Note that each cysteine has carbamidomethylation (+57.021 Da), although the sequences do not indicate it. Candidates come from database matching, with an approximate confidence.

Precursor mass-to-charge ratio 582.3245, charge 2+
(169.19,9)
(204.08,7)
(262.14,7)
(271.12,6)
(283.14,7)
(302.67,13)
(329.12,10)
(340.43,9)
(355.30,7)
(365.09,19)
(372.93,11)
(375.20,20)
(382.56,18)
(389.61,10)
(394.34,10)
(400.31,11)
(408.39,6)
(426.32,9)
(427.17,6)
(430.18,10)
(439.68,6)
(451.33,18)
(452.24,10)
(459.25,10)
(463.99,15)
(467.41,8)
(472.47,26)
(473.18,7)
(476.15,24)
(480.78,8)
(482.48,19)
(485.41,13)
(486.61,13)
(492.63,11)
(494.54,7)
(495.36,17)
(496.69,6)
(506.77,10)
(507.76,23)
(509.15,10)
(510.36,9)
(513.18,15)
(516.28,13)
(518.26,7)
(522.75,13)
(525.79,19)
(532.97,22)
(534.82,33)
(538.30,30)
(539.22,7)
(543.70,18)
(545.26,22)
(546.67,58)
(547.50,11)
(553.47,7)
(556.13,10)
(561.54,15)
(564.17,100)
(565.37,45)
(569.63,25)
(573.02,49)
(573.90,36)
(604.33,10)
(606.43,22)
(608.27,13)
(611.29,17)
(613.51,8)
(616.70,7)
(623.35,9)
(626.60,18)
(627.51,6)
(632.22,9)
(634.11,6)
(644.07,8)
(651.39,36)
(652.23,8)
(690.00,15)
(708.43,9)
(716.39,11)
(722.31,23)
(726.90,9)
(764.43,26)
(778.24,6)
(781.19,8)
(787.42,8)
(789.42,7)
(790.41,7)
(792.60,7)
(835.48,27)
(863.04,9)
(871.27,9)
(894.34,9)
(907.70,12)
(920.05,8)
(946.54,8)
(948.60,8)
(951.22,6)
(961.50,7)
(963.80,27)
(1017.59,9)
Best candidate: SLGAAIIYNNK (firm)
Molecular formula: C52H86N14O16
Bonds covered: 7 of 10
From protein: Uncharacterized protein (KP509_29G015500, A0A8T2R4U9)
Explained peaks: b4+ = 329.12; y3+ = 375.20; b5+ = 400.31; y9++ = 482.48; b6-H2O+ = 495.36; y4+ = 538.30; y4+ M+1 = 539.22; p-H2O++ = 573.02; y5+ = 651.39; y5+ M+1 = 652.23; y6+ = 764.43; b8+ = 789.42; y7+ = 835.48; y9-NH3+ = 946.54; b10+ = 1017.59

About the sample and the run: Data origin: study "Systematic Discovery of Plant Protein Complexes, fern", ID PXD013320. The sample under study is from Ceratopteris richardii. Sample details: run type: fraction series; material: frond extract; extract: native extract, size exclusion chromatography. Protein cleavage by trypsin. Spectrometer: Orbitrap Fusion. MS2 resolution: low (0.5 m/z tolerance).